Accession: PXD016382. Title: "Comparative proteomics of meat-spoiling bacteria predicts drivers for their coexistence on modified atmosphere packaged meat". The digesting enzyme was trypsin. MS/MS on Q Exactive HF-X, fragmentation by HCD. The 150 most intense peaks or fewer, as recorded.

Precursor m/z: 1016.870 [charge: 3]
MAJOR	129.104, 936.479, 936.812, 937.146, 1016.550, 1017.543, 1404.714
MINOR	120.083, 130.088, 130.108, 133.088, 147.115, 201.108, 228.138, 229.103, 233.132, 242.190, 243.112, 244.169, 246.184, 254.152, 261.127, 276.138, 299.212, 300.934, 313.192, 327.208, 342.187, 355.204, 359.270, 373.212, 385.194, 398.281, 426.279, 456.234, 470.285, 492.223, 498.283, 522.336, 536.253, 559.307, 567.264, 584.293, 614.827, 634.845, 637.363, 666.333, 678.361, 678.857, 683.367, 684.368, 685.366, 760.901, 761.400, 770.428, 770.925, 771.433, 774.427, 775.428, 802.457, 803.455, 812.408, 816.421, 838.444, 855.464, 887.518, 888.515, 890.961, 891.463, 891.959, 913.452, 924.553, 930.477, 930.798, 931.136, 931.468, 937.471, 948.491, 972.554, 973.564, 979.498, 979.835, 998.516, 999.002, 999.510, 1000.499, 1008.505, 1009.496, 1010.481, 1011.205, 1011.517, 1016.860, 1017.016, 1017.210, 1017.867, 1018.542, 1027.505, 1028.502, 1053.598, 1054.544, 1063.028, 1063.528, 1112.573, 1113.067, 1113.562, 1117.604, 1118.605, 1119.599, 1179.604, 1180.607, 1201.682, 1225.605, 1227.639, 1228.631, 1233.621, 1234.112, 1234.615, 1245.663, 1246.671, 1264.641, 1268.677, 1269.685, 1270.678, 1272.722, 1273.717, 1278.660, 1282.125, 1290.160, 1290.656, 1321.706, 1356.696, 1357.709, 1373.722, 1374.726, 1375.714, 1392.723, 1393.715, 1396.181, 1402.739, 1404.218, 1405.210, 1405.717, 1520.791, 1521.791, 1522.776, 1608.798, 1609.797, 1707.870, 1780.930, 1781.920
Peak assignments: 120.08 [imm. F]; 129.10 [y1-H2O]; 130.09 [y1-NH3]; 130.11 [y1-H2O 13C]; 147.12 [y1]; 242.19 [b2]; 246.18 [y2]; 342.19 [int. PMI]; 359.27 [y3]; 456.23 [int. PMIN]; 470.29 [b4]; 522.34 [y4]; 559.31 [y9 2+]; 567.26 [int. YFQQ]; 584.29 [int. PMINQ]; 614.83 [y10-NH3 2+]; 634.85 [b11 2+]; 637.36 [y5]; 678.36 [y11-H2O 2+]; 678.86 [y11-NH3 2+]; 683.37 [b12 2+]; 760.90 [y12 2+]; 761.40 [y12 2+ 13C]; 774.43 [y6]; 775.43 [y6 13C]; 838.44 [b14 2+]; 887.52 [y7]; 888.52 [y7 13C]; 890.96 [y14 2+]; 891.46 [y14 2+ 13C]; 891.96 [y14 2+ 13C2]; 924.55 [b8]; 936.48 [y23 3+]; 936.81 [y23 3+ 13C]; 937.15 [y23 3+ 13C2]; 998.52 [y16 2+]; 1008.51 [b17-NH3 2+]; 1053.60 [b9]; 1063.03 [y17 2+]; 1063.53 [y17 2+ 13C]; 1112.57 [y18 2+]; 1113.07 [y18 2+ 13C]; 1113.56 [y18 2+ 13C2]; 1117.60 [y9]; 1118.61 [y9 13C]; 1119.60 [y9 13C2]; 1228.63 [y10-NH3]; 1233.62 [y20 2+]; 1234.11 [y20 2+ 13C]; 1234.62 [y20 2+ 13C2]; 1245.66 [y10]; 1246.67 [y10 13C]; 1268.68 [b11]; 1269.69 [b11 13C]; 1270.68 [b11 13C2]; 1290.16 [y21 2+]; 1290.66 [y21 2+ 13C]; 1356.70 [y11-NH3]; 1357.71 [y11-NH3 13C]; 1373.72 [y11]; 1374.73 [y11 13C]; 1404.22 [y23 2+]; 1404.71 [y23 2+ 13C]; 1405.21 [y23 2+ 13C2]; 1405.72 [y23 2+ 13C3]; 1520.79 [y12]; 1521.79 [y12 13C]; 1780.93 [y14]; 1781.92 [y14 13C]
Ranked matches:
1. IKPMINQVETNPYFQQTELHDYLVK	very high, 99%
Elemental formula: C139H214N34O41S
Monoisotopic mass: 3047.5426 Da
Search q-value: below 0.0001
Protein match: Aldo/keto reductase (MX635_10690, A0AAW8RD79)
Species: Carnobacterium divergens
Neutral mass: 3047.588 Da
Likely co-fragmented peptide: GIGVVSENVYSINDTIEPK [z=2] - 228.14 [b3]; 244.17 [y2]; 327.21 [b4]; 373.21 [y3]; 426.28 [b5]; 816.42 [y7]; 855.46 [b9]; 1179.60 [y10]; 1392.72 [y12]; 1608.80 [y14]; 1707.87 [y15]